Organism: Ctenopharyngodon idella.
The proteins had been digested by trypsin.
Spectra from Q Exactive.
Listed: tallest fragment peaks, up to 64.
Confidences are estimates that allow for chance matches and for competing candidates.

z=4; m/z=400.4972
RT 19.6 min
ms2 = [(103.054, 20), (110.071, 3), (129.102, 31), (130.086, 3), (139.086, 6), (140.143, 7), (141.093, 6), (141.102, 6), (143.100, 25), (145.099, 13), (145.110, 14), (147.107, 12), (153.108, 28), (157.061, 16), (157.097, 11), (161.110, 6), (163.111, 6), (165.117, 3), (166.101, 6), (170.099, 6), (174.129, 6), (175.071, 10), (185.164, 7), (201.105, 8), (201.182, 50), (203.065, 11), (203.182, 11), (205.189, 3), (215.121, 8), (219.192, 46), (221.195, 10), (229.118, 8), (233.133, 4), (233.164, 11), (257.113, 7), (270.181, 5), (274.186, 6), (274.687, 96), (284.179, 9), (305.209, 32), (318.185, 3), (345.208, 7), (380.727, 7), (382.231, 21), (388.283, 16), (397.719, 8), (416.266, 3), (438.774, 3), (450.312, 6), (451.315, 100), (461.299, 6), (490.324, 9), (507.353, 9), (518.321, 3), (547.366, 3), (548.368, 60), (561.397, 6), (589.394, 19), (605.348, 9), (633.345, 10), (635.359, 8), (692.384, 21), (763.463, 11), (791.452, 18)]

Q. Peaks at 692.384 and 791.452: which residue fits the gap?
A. The distance between the peaks is 99.068, which fits the residue mass of valine (V), 99.068.

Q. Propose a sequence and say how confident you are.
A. SDK(+304.21)GVLFPK(+304.21) (0.99)

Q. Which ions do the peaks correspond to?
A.
m/z 451.32: y1 +K(+304.21)
m/z 548.37: y2 +P
m/z 274.69: y2++
m/z 203.07: b2 +SD
m/z 635.36: b3 +K(+304.21)
m/z 318.19: b3++
m/z 692.38: b4 +G
m/z 791.45: b5 +V
m/z 175.07: a2
m/z 763.46: a5
m/z 270.18: int(GVL)
m/z 589.39: int(K(+304.21)GV)
m/z 605.35: int(DK(+304.21)G)
m/z 305.21: intact tag

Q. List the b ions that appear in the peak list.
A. b2, b3, b4 and b5.

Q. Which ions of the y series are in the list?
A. y1 and y2.

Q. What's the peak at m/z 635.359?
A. mz=635.359; ion=b3; description=the first 3 residues (SDK), charge 1+

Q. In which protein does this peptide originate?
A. Fructose-bisphosphate aldolase (A0A161BXA8), residues 88 to 96.